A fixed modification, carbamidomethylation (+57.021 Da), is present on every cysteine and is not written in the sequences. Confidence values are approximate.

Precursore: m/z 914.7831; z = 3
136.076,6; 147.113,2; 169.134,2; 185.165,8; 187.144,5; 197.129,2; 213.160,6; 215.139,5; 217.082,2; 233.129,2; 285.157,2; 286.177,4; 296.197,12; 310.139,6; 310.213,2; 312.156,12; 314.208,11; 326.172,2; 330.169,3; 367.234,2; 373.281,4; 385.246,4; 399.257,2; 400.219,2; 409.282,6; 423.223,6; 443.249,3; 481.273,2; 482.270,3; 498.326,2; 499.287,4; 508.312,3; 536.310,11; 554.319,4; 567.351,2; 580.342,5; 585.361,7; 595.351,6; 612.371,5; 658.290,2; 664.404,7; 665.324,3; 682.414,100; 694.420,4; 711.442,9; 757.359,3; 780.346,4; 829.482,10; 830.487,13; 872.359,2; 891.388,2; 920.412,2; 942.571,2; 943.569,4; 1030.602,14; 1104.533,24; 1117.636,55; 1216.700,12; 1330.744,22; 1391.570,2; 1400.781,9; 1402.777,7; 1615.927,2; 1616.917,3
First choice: AGGLGIFLSFALTCYFEPFEMPFK, probability 60%
Fragment annotation: 136.08 [imm Y] | 147.11 [y1]
Looks chimeric with: VITLANVSSLFPPDLIK/2 at m/z 914.04, with 213.16 [b2] | 314.21 [b3] | 373.28 [y3] | 498.33 [b5] | 585.36 [y5] | 612.37 [b6] | 682.41 [y6] | 711.44 [b7] | 829.48 [y7] | 942.57 [y8] | 1400.78 [y13]

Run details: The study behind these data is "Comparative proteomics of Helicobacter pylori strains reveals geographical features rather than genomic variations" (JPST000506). Sample conditions: organism: Helicobacter pylori. The protease used was trypsin.